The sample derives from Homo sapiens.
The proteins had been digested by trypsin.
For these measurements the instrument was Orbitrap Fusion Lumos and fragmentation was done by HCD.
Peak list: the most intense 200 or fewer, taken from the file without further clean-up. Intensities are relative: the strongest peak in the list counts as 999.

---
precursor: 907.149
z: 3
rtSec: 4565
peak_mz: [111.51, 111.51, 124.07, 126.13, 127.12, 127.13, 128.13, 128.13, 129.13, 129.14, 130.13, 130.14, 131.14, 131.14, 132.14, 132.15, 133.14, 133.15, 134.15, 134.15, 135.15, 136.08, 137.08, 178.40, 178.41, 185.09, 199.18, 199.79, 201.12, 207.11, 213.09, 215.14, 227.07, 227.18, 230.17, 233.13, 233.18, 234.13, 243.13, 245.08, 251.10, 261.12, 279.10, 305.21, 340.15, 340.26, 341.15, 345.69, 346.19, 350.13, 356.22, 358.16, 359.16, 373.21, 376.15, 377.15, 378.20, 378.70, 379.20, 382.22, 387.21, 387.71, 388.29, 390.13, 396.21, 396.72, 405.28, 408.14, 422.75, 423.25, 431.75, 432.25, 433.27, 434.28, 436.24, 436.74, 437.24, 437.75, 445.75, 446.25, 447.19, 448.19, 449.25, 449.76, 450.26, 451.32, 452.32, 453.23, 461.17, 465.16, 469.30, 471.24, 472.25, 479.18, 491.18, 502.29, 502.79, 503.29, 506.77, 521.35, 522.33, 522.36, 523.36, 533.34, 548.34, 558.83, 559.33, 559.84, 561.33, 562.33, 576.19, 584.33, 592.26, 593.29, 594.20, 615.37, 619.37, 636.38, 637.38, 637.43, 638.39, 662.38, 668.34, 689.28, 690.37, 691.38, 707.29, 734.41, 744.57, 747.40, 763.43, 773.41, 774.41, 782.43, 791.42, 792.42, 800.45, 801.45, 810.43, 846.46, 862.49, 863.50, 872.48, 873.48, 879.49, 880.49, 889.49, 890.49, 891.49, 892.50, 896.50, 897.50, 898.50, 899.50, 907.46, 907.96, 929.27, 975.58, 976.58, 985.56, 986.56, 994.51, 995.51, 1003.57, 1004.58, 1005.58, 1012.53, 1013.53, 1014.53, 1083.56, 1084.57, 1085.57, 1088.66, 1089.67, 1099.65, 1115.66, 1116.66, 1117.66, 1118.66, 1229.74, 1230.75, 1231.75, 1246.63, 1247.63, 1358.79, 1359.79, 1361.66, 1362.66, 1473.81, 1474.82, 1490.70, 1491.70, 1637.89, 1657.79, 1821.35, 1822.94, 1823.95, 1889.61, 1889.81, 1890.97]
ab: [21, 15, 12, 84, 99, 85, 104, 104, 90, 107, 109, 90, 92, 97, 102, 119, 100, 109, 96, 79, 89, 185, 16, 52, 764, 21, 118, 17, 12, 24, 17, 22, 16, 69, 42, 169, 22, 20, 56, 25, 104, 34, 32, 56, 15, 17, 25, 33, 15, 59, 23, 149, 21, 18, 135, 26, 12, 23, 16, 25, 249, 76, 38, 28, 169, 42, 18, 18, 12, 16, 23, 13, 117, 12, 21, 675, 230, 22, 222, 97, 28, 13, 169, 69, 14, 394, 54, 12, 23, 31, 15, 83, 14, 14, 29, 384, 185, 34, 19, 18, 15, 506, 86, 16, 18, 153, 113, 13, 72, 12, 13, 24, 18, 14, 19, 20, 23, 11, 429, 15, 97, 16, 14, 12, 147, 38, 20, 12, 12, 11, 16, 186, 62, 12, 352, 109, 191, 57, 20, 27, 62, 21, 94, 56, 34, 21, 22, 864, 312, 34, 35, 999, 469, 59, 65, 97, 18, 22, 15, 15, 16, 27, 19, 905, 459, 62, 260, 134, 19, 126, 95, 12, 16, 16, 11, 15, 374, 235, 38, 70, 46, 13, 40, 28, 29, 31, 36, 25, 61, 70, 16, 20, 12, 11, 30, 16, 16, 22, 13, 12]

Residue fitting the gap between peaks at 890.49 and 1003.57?
The two peaks differ by 113.08; this matches leucine or isoleucine (L/I), residue mass 113.08.

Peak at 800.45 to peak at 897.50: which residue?
The two peaks differ by 97.05; this matches proline (P), residue mass 97.05.

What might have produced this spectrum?
(tmtpro)-QQETVIILEDYADPYDAK(tmtpro) (99%)

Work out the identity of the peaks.
126.13 reporter ion, 127.12 reporter ion, 127.13 reporter ion, 128.13 reporter ion, 128.13 reporter ion, 129.13 reporter ion, 129.14 reporter ion, 130.13 reporter ion, 130.14 reporter ion, 131.14 reporter ion, 131.14 reporter ion, 132.14 reporter ion, 132.15 reporter ion, 133.14 reporter ion, 133.15 reporter ion, 134.15 reporter ion, 134.15 reporter ion, 135.15 reporter ion, 136.08 immonium Y, 137.08 immonium Y isotope, 185.09 int(DP-CO), 199.18 int(II-CO), 201.12 int(TV), 213.09 int(DP), 215.14 int(LE-CO), 227.07 int(ED-H2O), 227.18 int(II), 233.13 int(PY-CO), 234.13 int(PY-CO) isotope, 243.13 int(LE), 245.08 int(ED), 251.10 int(DY-CO), 261.12 int(PY), 279.10 int(DY), 305.21 tag ion, 340.15 int(LED-H2O), 340.26 int(IIL), 350.13 int(DYA), 356.22 int(ILE), 358.16 int(LED), 359.16 int(LED) isotope, 376.15 int(DPY), 377.15 int(DPY) isotope, 390.13 int(EDY-H2O), 405.28 a1, 408.14 int(EDY), 433.27 b1, 434.28 b1 isotope, 447.19 int(YADP), 448.19 int(YADP) isotope, 449.25 y5++, 449.76 y5++ isotope, 450.26 y5++ 2nd isotope, 451.32 y1, 452.32 y1 isotope, 465.16 int(DYAD), 469.30 int(IILE), 471.24 int(ILED), 472.25 int(ILED) isotope, 479.18 int(EDYA), 491.18 int(DPYD), 506.77 y6++, 522.36 y2, 523.36 y2 isotope, 533.34 a2, 561.33 b2, 562.33 b2 isotope, 619.37 y3-H2O, 637.38 y3, 638.39 y3 isotope, 662.38 a3, 690.37 b3, 691.38 b3 isotope, 763.43 a4, 773.41 b4-H2O, 774.41 b4-H2O isotope, 782.43 y4-H2O, 791.42 b4, 792.42 b4 isotope, 800.45 y4, 801.45 y4 isotope, 862.49 a5, 863.50 a5 isotope, 872.48 b5-H2O, 873.48 b5-H2O isotope, 879.49 y5-H2O, 880.49 y5-H2O isotope, 890.49 b5, 891.49 b5 isotope, 892.50 b5 2nd isotope, 897.50 y5, 898.50 y5 isotope, 899.50 y5 2nd isotope, 975.58 a6, 976.58 a6 isotope, 985.56 b6-H2O, 986.56 b6-H2O isotope, 994.51 y6-H2O, 995.51 y6-H2O isotope, 1003.57 b6, 1004.58 b6 isotope, 1005.58 b6 2nd isotope, 1012.53 y6, 1013.53 y6 isotope, 1014.53 y6 2nd isotope, 1083.56 y7, 1084.57 y7 isotope, 1085.57 y7 2nd isotope, 1088.66 a7, 1089.67 a7 isotope, 1116.66 b7, 1117.66 b7 isotope, 1118.66 b7 2nd isotope, 1229.74 b8, 1230.75 b8 isotope, 1231.75 b8 2nd isotope, 1246.63 y8, 1247.63 y8 isotope, 1358.79 b9, 1359.79 b9 isotope, 1361.66 y9, 1362.66 y9 isotope, 1473.81 b10, 1474.82 b10 isotope, 1490.70 y10, 1491.70 y10 isotope, 1822.94 b13, 1823.95 b13 isotope

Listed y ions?
y1, y2, y3, y4, y5, y6, y7, y8, y9 and y10.

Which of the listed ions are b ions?
b1, b2, b3, b4, b5, b6, b7, b8, b9, b10 and b13.